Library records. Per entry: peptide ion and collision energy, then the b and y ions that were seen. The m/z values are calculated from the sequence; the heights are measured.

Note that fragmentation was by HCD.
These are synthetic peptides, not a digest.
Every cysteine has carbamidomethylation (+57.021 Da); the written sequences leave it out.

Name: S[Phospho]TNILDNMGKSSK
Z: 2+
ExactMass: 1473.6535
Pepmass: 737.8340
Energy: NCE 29
ions:
  147.113: 7  # y1
  234.145: 8  # y2
  269.053: 6  # b2
  321.177: 23  # y3
  383.096: 14  # b3
  449.272: 4  # y4
  490.247: 4  # y9^2+
  496.180: 13  # b4
  506.293: 14  # y5
  546.790: 14  # y10^2+
  603.811: 26  # y11^2+
  637.334: 9  # y6
  654.335: 13  # y12^2+
  751.377: 28  # y7
  866.404: 60  # y8
  979.488: 100  # y9
  1092.572: 42  # y10
  1206.615: 4  # y11

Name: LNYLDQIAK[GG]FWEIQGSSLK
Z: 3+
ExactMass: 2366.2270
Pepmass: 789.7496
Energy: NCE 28
ions:
  147.113: 9  # y1
  228.134: 100  # b2
  260.197: 5  # y2
  347.229: 13  # y3
  366.716: 4  # y7^2+
  391.198: 56  # b3
  434.261: 8  # y4
  491.282: 48  # y5
  504.282: 8  # b4
  524.277: 9  # y9^2+
  587.317: 3  # b9^2+
  597.811: 5  # y10^2+
  619.341: 53  # y6
  718.880: 25  # y11^2+
  732.425: 69  # y7
  747.367: 18  # b6
  753.891: 5  # b11^2+
  754.399: 30  # y12^2+
  810.941: 17  # y13^2+
  818.412: 17  # b12^2+
  860.451: 14  # b7
  861.468: 98  # y8
  874.954: 10  # b13^2+
  931.488: 13  # b8
  932.484: 51  # y15^2+
  989.026: 35  # y16^2+
  1047.547: 83  # y9
  1070.557: 48  # y17^2+
  1127.579: 12  # y18^2+
  1173.626: 7  # b9
  1194.615: 70  # y10
  1320.695: 9  # b10
  1436.753: 13  # y11
  1507.790: 19  # y12

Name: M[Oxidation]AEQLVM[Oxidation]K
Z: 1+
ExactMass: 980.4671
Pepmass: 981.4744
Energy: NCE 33
ions:
  147.113: 4  # y1
  219.080: 40  # b2
  294.148: 51  # y2
  348.122: 42  # b3
  393.217: 46  # y3
  476.181: 81  # b4
  506.301: 31  # y4
  589.265: 100  # b5
  634.359: 19  # y5
  688.333: 38  # b6
  763.402: 14  # y6
  834.439: 5  # y7

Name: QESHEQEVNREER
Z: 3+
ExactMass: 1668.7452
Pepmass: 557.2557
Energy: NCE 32
ions:
  175.119: 21  # y1
  258.108: 9  # b2
  304.162: 29  # y2
  352.178: 3  # y5^2+
  401.712: 21  # y6^2+
  433.204: 6  # y3
  466.233: 9  # y7^2+
  530.263: 44  # y8^2+
  594.784: 74  # y9^2+
  611.242: 6  # b5
  663.313: 32  # y10^2+
  706.829: 100  # y11^2+
  771.351: 18  # y12^2+

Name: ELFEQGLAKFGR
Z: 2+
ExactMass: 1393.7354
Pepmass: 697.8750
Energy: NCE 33
ions:
  175.119: 7  # y1
  232.140: 17  # y2
  243.134: 50  # b2
  374.727: 4  # y7^2+
  379.209: 30  # y3
  390.202: 13  # b3
  438.756: 12  # y8^2+
  503.277: 16  # y9^2+
  507.304: 24  # y4
  519.245: 6  # b4
  576.812: 53  # y10^2+
  578.341: 43  # y5
  633.354: 12  # y11^2+
  647.304: 3  # b5
  691.425: 17  # y6
  704.325: 3  # b6
  748.446: 100  # y7
  876.505: 67  # y8
  1005.548: 54  # y9
  1152.616: 40  # y10
  1163.609: 1  # b10

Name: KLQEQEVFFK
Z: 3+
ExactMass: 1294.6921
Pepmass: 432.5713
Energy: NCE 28
ions:
  147.113: 33  # y1
  221.128: 8  # y3^2+
  242.186: 21  # b2
  250.147: 2  # b4^2+
  270.663: 6  # y4^2+
  294.181: 58  # y2
  314.177: 2  # b5^2+
  370.245: 25  # b3
  378.698: 3  # b6^2+
  441.250: 100  # y3
  499.287: 23  # b4
  540.318: 49  # y4
  627.346: 15  # b5
  669.361: 38  # y5
  756.389: 25  # b6
  797.419: 3  # y6
  855.457: 3  # b7

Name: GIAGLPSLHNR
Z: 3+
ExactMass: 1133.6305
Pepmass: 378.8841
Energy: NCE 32
ions:
  171.113: 23  # b2
  175.119: 11  # y1
  213.614: 4  # y3^2+
  242.150: 5  # b3
  270.156: 4  # y4^2+
  289.162: 11  # y2
  313.672: 10  # y5^2+
  362.198: 100  # y6^2+
  418.741: 2  # y7^2+
  426.221: 28  # y3
  539.305: 24  # y4
  626.337: 55  # y5
  723.390: 93  # y6
  893.495: 1  # y8

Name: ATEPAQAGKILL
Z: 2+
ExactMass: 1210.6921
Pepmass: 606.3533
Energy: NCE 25
ions:
  132.102: 9  # y1
  173.092: 11  # b2
  245.186: 28  # y2
  302.135: 8  # b3
  399.187: 1  # b4
  427.722: 4  # b9^2+
  455.790: 100  # y9^2+
  484.264: 12  # b10^2+
  486.365: 2  # y4
  520.311: 19  # y10^2+
  540.806: 12  # b11^2+
  543.386: 14  # y5
  570.835: 2  # y11^2+
  598.283: 6  # b6
  614.424: 17  # y6
  669.320: 5  # b7
  742.482: 8  # y7
  813.519: 6  # y8
  854.437: 8  # b9
  910.572: 81  # y9
  967.521: 37  # b10
  1039.615: 9  # y10
  1080.605: 8  # b11

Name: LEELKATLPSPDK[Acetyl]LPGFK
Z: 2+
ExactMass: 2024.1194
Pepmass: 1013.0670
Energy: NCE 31
ions:
  147.113: 6  # y1
  243.134: 23  # b2
  372.177: 52  # b3
  448.255: 81  # y4
  485.261: 6  # b4
  561.340: 26  # y5
  684.393: 22  # b6
  731.445: 9  # y6
  770.940: 5  # y14^2+
  785.440: 6  # b7
  898.524: 18  # b8
  943.525: 19  # y8
  1127.609: 100  # y10
  1240.694: 21  # y11
  1341.741: 21  # y12
  1412.778: 32  # y13

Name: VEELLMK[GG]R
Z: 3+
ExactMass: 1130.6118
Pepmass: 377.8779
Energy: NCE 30
ions:
  175.119: 35  # y1
  229.118: 53  # b2
  331.194: 4  # y4^2+
  358.161: 34  # b3
  417.257: 45  # y2
  471.245: 10  # b4
  479.257: 8  # b7^2+
  548.297: 100  # y3
  661.381: 71  # y4
  774.465: 23  # y5

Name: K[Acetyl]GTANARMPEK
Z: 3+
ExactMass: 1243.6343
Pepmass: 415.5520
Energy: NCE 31
ions:
  147.113: 97  # y1
  187.108: 7  # y3^2+
  228.134: 46  # b2
  329.182: 26  # b3
  371.204: 32  # b7^2+
  373.208: 22  # y3
  423.219: 9  # y7^2+
  458.737: 41  # y8^2+
  509.261: 31  # y9^2+
  537.772: 100  # y10^2+
  660.350: 10  # y5
  731.387: 37  # y6
  845.430: 22  # y7
  872.441: 9  # b8
  916.467: 26  # y8

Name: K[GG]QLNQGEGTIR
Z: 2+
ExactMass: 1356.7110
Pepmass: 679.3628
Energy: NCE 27
ions:
  175.119: 9  # y1
  288.203: 5  # y2
  371.204: 28  # b2
  389.251: 2  # y3
  446.272: 17  # y4
  484.288: 26  # b3
  558.294: 2  # y10^2+
  575.315: 5  # y5
  598.331: 7  # b4
  632.336: 32  # y6
  726.389: 11  # b5
  760.395: 21  # y7
  783.411: 2  # b6
  874.438: 55  # y8
  912.453: 6  # b7
  987.522: 100  # y9
  1070.522: 2  # b9
  1115.580: 18  # y10
  1183.607: 4  # b10

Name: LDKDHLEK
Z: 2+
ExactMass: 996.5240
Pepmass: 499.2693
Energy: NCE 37
ions:
  147.113: 81  # y1
  276.155: 33  # y2
  385.214: 67  # y6^2+
  442.727: 29  # y7^2+
  526.298: 83  # y4
  609.299: 73  # b5
  641.325: 100  # y5
  769.420: 40  # y6
  884.447: 85  # y7

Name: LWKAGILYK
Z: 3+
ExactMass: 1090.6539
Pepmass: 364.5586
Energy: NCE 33
ions:
  147.113: 73  # y1
  212.134: 1  # y3^2+
  300.171: 4  # b2
  310.176: 100  # y2
  396.753: 7  # y7^2+
  423.260: 41  # y3
  473.281: 5  # b8^2+
  489.792: 2  # y8^2+
  536.344: 6  # y4
  556.324: 10  # b5
  593.366: 23  # y5
  664.403: 99  # y6
  669.408: 10  # b6
  792.498: 36  # y7